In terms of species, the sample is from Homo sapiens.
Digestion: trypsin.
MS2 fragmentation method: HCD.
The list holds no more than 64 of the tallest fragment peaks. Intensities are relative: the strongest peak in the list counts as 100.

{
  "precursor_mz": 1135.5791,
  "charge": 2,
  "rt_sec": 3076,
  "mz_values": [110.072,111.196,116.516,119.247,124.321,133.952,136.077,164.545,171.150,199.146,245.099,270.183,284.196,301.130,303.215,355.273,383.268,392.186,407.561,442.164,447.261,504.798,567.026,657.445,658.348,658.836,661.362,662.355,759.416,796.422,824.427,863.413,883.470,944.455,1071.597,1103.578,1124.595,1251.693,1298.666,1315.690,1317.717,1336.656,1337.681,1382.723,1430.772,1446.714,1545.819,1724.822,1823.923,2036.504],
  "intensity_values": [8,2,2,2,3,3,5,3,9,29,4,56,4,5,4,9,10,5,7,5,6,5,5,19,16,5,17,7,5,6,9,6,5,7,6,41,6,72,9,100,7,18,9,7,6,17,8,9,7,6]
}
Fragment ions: 1315.690 (y11) | 1251.693 (y11-CH4SO) | 270.183 (b3) | 1103.578 (precursor-CH4SO(2+)) | 199.146 (b2) | 657.445 (y5) | 661.362 (b6) | 658.348 (y11(2+)) | 383.268 (b4) | 1298.666 (y11-NH3) | 824.427 (b7) | 1724.822 (y14) | 355.273 (a4) | 171.150 (a2) | 944.455 (y15(2+)) | 1382.723 (y12-CH4SO) | 1071.597 (y9) | 447.261 (internal-VALY) | 136.077 (immonium Y) | 442.164 (internal-YDY) | 392.186 (internal-LYD) | 303.215 (y2) | 245.099 (internal-PM(ox))
Peptide: VVALYDYMPM(ox)NANDLQLRK - 0.99
PTMs: oxidation on M10
Molecular formula: C100H160N26O30S2
Intensity explained: 73%
Cleavages seen: 10 of 18
Protein match: Tyrosine-protein kinase BTK (BTK, Q06187)
Taxon: Homo sapiens
Precursor neutral mass: 2269.144 Da